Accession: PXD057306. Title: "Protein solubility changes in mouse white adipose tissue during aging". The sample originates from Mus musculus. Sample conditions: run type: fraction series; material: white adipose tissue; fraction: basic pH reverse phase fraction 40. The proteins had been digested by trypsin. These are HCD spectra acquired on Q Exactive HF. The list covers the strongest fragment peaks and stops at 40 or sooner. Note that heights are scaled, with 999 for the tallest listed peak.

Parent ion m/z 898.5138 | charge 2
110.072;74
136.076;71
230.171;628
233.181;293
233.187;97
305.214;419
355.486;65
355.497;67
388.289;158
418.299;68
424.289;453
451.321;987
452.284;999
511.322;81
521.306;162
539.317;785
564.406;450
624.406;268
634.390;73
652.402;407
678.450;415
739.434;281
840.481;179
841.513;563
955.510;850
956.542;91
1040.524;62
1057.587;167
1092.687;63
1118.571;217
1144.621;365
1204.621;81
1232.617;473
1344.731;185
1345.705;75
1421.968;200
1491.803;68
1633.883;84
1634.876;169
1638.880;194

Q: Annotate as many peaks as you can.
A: y1 +K[+304.2071] 451.321, y2 +L 564.406, y3 +N 678.450, y4 +Y 841.513, y5 +D 956.542, y6 +T 1057.587, y7 +S 1144.621, y9 +SI 1344.731, b1 +[+304.2071]-F 452.284, b2 +S 539.317, b3 +I 652.402, b4 +S 739.434, b5 +T 840.481, b6 +D 955.510, b7 +Y 1118.571, b8 +N 1232.617, b9 +L 1345.705, b2-H2O 521.306, b3-H2O 634.390, a1 424.289, a2 511.322, a3 624.406, a8 1204.621, imm(Y) 136.076, intact tag 305.214

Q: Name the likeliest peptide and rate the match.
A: [+304.2071]-FSISTDYNLK[+304.2071] (prob. 99%)